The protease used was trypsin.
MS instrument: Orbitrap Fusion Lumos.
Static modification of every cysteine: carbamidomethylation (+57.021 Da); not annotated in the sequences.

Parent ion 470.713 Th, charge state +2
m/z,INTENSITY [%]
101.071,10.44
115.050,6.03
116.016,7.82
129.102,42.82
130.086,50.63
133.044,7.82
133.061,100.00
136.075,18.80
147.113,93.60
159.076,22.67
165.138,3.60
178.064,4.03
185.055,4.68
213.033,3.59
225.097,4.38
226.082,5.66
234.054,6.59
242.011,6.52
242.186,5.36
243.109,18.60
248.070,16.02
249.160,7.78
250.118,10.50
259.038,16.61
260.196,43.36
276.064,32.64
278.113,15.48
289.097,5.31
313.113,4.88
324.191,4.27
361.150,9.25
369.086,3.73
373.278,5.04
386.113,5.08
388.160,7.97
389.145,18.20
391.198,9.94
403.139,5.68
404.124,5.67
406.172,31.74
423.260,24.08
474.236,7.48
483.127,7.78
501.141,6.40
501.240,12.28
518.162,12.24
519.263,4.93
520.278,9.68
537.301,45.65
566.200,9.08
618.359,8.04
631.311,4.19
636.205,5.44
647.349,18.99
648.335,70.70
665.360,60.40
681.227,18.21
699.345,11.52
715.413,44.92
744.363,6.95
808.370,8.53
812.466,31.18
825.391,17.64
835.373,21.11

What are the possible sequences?
- DCQNYIK, almost certain

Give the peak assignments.
immonium Q: 101.07
y(1)-H2O: 129.10
y(1)-NH3: 130.09
immonium C(cam): 133.04
immonium Y: 136.08
y(1): 147.11
y(2)-H2O: 242.19
int QN: 243.11
a(2): 248.07
int NY-CO: 250.12
y(2): 260.20
b(2): 276.06
int NY: 278.11
int CQ: 289.10
b(3)-H2O: 386.11
int NYI: 391.20
int CQN: 403.14
b(3): 404.12
int QNY: 406.17
y(3): 423.26
b(4)-NH3: 501.14
b(4): 518.16
y(4)-NH3: 520.28
y(4): 537.30
int CQNY: 566.20
y(5)-NH3: 648.34
y(5): 665.36
b(5): 681.23
y(6)-NH3: 808.37
y(6): 825.39

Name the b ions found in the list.
b2, b3, b4 and b5.

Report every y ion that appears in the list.
y1, y2, y3, y4, y5 and y6.